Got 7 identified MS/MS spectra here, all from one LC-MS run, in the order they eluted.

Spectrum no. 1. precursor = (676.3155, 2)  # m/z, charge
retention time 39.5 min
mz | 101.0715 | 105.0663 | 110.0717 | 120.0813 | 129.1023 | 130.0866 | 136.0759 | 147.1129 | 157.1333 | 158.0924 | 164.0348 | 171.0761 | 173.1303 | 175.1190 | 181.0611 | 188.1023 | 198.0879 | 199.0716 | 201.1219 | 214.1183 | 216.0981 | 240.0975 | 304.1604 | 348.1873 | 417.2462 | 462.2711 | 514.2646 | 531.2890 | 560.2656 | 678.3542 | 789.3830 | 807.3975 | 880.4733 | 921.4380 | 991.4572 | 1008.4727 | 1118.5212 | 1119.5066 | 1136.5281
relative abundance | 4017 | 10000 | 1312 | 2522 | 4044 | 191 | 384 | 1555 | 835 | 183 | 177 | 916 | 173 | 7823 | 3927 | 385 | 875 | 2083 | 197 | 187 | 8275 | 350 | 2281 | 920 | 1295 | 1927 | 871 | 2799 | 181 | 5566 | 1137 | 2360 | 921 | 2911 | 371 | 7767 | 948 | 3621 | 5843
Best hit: SQQSNEFNLER, confident, 99%
Precursor error: +0.0 ppm; Measured neutral mass: 1350.616 Da
Ions assigned: 101.07 Imm-Q; 120.08 Imm-F; 158.09 y1-NH3; 175.12 y1; 188.10 a2; 198.09 b2-H2O; 199.07 b2-NH3; 216.10 b2; 304.16 y2; 417.25 y3; 514.26 y4-NH3; 531.29 y4; 678.35 y5; 789.38 y6-H2O; 807.40 y6; 921.44 y7; 991.46 y8-NH3; 1008.47 y8; 1118.52 y9-H2O; 1119.51 y9-NH3; 1136.53 y9

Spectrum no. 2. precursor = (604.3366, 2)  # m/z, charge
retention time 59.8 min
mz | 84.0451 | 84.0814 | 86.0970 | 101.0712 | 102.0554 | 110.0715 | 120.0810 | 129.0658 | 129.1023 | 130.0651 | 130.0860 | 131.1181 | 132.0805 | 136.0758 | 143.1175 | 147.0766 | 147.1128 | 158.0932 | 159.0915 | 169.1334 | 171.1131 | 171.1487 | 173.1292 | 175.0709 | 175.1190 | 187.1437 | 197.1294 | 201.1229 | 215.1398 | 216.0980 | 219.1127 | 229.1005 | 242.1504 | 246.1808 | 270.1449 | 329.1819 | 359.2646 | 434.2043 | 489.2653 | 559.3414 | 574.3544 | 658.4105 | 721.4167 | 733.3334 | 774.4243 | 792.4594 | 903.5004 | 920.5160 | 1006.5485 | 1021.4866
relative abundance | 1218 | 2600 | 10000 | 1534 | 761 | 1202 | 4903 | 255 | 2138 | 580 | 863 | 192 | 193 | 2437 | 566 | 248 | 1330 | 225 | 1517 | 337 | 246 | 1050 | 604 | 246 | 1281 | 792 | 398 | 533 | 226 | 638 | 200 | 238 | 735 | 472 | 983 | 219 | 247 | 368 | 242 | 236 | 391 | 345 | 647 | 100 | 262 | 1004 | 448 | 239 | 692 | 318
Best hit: SSLQAFSQIVK, confident, 99%
Precursor error: -1.8 ppm; Organism: Arabidopsis thaliana; Measured neutral mass: 1206.659 Da
Ions assigned: 84.05 Imm-Q-NH3; 84.08 Imm-K-NH3; 86.10 Imm-L/I; 101.07 Imm-Q; 120.08 Imm-F; 129.10 y1-H2O; 130.09 y1-NH3; 147.08 a2; 147.11 y1; 173.13 int. SL-CO; 175.07 b2; 201.12 int. SL; 216.10 int. SQ; 219.11 int. AF; 242.15 int. LQ; 246.18 y2; 270.14 b3-H2O; 329.18 int. SLQ; 359.26 y3; 434.20 int. QAFS; 574.35 y5; 721.42 y6; 792.46 y7; 920.52 y8

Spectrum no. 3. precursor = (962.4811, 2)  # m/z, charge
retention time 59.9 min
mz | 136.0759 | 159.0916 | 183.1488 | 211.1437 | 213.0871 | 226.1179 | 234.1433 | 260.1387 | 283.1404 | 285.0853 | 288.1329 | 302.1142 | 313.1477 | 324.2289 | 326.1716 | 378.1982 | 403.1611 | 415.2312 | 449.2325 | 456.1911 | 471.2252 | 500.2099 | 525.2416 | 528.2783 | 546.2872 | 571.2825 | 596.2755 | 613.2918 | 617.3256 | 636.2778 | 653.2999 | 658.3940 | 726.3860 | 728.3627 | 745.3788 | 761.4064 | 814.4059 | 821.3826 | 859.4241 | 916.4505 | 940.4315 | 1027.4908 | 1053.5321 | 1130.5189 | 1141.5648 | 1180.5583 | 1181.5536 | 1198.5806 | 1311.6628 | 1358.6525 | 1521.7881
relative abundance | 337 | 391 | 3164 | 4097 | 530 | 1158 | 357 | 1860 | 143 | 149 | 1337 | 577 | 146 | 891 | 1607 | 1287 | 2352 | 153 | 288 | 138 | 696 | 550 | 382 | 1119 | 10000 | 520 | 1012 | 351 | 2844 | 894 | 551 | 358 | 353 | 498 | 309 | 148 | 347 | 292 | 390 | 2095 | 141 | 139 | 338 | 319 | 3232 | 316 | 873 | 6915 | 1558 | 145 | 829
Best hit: TWDPLLGPQGNQAPAGSSK, confident, 99%
Precursor error: -0.5 ppm; Measured neutral mass: 1922.948 Da
Ions assigned: 159.09 Imm-W; 183.15 int. PL-CO; 211.14 int. PL; 213.09 int. DP; 226.12 int. PQ; 234.14 y2; 260.14 a2; 283.14 int. GPQ; 288.13 b2; 302.11 int. WD; 313.15 int. PAGS; 324.23 int. PLL; 326.17 int. DPL; 378.20 y4; 403.16 b3; 449.23 y5; 500.21 b4; 525.24 int. PQGNQ; 528.28 y6-H2O; 546.29 y6; 571.28 y12^2; 596.28 int. PQGNQA; 613.29 b5; 617.33 y7; 726.39 b6; 728.36 y8-NH3; 745.38 y8; 761.41 y16^2; 859.42 y9; 916.45 y10; 1027.49 y11-NH3; 1141.56 y12; 1180.56 y13-H2O; 1181.55 y13-NH3; 1198.58 y13; 1311.66 y14; 1521.79 y16

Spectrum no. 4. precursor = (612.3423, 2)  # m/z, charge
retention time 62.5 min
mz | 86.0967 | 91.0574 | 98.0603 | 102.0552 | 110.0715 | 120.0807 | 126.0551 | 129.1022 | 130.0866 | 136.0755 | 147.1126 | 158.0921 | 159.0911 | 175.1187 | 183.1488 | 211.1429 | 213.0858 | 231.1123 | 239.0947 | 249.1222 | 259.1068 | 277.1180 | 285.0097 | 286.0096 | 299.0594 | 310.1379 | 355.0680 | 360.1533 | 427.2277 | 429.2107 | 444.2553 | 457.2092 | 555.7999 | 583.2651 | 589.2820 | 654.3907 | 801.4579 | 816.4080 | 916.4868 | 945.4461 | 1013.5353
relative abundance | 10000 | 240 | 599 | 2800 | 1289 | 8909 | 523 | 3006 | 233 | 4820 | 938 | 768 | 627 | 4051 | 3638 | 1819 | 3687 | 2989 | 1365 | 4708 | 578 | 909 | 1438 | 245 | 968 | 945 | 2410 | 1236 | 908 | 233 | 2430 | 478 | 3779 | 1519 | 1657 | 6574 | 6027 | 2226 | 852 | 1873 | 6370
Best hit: LPPDFPIPATR, confident, 99%
Precursor error: -0.8 ppm; Measured neutral mass: 1222.670 Da
Ions assigned: 86.10 Imm-L/I; 120.08 Imm-F; 158.09 y1-NH3; 175.12 y1; 183.15 a2; 211.14 b2; 213.09 int. PD; 310.14 int. PPD; 360.15 int. PDF; 427.23 y4-NH3; 444.26 y4; 457.21 int. PPDF; 555.80 y10^2; 654.39 y6; 801.46 y7; 916.49 y8; 1013.54 y9

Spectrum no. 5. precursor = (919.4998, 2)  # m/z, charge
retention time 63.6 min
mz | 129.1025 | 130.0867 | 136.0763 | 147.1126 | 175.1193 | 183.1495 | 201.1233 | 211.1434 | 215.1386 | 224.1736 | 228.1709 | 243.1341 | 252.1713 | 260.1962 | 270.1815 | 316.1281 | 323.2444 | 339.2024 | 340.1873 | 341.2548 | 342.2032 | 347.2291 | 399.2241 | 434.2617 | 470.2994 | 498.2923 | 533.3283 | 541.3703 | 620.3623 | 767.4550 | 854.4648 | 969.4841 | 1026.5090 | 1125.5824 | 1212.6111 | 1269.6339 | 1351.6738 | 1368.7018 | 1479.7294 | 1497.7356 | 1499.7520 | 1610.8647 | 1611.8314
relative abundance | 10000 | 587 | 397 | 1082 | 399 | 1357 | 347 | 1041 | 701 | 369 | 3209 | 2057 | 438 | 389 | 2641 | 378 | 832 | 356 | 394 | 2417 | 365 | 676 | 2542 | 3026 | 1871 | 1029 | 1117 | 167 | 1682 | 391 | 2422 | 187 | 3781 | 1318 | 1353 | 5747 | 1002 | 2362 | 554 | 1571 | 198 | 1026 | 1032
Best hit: VKIEVGSVGDSFSVSSLK, confident, 99%
Precursor error: +1.0 ppm; Measured neutral mass: 1836.985 Da
Ions assigned: 129.10 y1-H2O; 130.09 y1-NH3; 147.11 y1; 201.12 int. SL; 211.14 b2-NH3; 215.14 int. IE-CO; 228.17 b2; 243.13 int. IE; 260.20 y2; 323.24 b3-H2O; 341.25 b3; 342.20 int. IEV; 347.23 y3; 399.22 int. IEVG; 434.26 y4; 470.30 b4; 533.33 y5; 620.36 y6; 854.46 y8; 969.48 y9; 1026.51 y10; 1125.58 y11; 1212.61 y12; 1269.63 y13; 1351.67 y14-NH3; 1368.70 y14; 1479.73 y15-H2O; 1497.74 y15

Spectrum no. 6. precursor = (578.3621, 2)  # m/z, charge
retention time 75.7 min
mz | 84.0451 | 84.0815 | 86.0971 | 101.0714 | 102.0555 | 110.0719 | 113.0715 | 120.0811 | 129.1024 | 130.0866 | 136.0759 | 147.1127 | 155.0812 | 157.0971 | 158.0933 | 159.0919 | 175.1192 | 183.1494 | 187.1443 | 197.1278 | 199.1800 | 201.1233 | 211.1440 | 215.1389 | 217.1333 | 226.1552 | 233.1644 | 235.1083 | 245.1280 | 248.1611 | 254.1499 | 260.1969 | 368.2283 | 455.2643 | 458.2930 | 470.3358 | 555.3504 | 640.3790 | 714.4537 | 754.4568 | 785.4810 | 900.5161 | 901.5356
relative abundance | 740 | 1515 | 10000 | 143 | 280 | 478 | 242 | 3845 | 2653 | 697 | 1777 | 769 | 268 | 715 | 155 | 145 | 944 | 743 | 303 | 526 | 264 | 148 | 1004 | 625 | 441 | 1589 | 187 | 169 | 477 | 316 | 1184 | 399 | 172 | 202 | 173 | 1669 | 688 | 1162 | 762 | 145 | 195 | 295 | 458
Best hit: GVLTAPFPLIK, confident, 99%
Precursor error: +2.9 ppm; Measured neutral mass: 1154.710 Da
Ions assigned: 84.08 Imm-K-NH3; 86.10 Imm-L/I; 120.08 Imm-F; 129.10 a2; 130.09 y1-NH3; 147.11 y1; 157.10 b2; 183.15 int. PL-CO; 187.14 int. LT-CO; 197.13 int. LT-H2O; 211.14 int. PL; 215.14 int. LT; 217.13 int. PF-CO; 245.13 int. PF; 260.20 y2; 455.26 int. PFPL; 470.34 y4; 714.45 y6

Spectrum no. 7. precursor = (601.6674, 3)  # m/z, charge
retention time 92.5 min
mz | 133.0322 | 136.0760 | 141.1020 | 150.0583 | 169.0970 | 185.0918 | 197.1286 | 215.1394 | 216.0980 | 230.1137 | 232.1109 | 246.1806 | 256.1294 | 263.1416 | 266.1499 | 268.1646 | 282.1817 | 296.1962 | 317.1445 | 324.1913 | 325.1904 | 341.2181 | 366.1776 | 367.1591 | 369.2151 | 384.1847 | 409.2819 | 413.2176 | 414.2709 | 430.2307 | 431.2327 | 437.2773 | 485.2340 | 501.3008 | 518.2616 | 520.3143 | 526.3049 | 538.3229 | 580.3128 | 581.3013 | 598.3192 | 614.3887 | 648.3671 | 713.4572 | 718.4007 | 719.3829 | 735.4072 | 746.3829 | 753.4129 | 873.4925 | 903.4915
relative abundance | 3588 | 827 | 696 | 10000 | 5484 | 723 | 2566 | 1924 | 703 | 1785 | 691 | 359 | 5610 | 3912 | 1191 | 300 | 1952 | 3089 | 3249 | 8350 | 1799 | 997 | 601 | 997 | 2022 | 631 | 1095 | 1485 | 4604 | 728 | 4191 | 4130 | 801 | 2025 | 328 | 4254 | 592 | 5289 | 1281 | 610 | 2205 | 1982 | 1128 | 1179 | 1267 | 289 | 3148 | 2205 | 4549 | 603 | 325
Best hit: YGLPPAFLAC[Carbamidomethyl]VLSPAVK, confident, 99%
Precursor error: +0.2 ppm; Measured neutral mass: 1801.980 Da
Ions assigned: 136.08 Imm-Y; 246.18 y2; 256.13 int. SPA; 266.15 int. PPA; 268.16 int. GLP; 369.22 int. LSPA; 413.22 b4-H2O; 414.27 y4; 431.23 b4; 501.30 y5; 526.30 int. PPAFL; 581.30 b6-H2O; 614.39 y6; 713.46 y7; 735.41 y14^2; 746.38 b7; 873.49 y8

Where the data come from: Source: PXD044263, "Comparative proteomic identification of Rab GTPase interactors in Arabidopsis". Sample: Arabidopsis thaliana. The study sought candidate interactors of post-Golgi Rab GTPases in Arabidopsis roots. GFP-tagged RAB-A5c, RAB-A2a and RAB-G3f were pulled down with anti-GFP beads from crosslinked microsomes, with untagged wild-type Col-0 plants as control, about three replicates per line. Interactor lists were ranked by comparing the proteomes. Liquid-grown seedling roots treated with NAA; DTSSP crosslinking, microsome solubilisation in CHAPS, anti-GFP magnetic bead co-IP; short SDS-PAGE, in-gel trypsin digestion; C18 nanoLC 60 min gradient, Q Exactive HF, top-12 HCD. Sample conditions: strain: Col-0; material: roots; treatment: naphthyl acetic acid; dose: 5 µM; time: 3 days after treatment (17 days growth); medium: 0.3x Murashige and Skoog, 1% sucrose, liquid; extract: anti-GFP co-immunoprecipitation of crosslinked microsomes. Cleavage enzyme: trypsin.